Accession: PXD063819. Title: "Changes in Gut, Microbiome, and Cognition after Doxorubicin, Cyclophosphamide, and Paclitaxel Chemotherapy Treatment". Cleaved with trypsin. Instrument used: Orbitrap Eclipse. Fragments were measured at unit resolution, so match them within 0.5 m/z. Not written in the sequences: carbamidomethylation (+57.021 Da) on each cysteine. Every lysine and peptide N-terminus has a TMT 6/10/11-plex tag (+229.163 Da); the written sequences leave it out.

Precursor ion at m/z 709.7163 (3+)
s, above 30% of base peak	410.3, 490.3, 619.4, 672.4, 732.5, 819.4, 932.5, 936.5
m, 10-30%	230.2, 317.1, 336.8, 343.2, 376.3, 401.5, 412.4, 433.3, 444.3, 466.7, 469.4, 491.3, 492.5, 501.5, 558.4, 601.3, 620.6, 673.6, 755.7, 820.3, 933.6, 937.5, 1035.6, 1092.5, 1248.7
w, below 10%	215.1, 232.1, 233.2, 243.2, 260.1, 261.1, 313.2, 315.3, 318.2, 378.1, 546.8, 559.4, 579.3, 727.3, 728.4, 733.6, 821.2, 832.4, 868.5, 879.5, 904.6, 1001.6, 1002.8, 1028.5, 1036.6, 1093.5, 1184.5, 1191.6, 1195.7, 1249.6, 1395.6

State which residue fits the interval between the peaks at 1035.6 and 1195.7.
A difference of 160.1 is observed; it matches cysteine (C) with carbamidomethylation, residue mass 160.0.

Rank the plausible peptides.
* ITNNM(+15.99)ICVGFLEGGK (99%)

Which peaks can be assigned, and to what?
490.3  y3
410.3  b5²⁺
619.4  y4
819.4  b5 or b12²⁺
672.4  b4
732.5  y5
932.5  b6
936.5  y7
433.3  y2
336.8  b4²⁺
933.6  b6 13C
491.3  y3 13C
376.3  y1
1248.7  b9
620.6  y4 13C
937.5  y7 13C
1092.5  b7
444.3  b2
343.2  b1
558.4  b3
601.3  y4-H2O
1035.6  y8
673.6  b4 13C
1093.5  b7 13C
879.5  y6
1249.6  b9 13C
733.6  y5 13C
1191.6  b8
904.6  a6
546.8  b7²⁺
728.4  y11²⁺
1195.7  y9
559.4  b3 13C
1036.6  y8 13C
315.3  a1
1395.6  b10

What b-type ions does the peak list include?
b1, b2, b3, b4, b5, b6, b7, b8, b9 and b10.

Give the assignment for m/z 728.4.
m/z 728.4 is identified as y11²⁺, representing the last 11 residues (MICVGFLEGGK), charge 2+.

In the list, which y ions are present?
y1, y2, y3, y4, y5, y6, y7, y8, y9 and y11.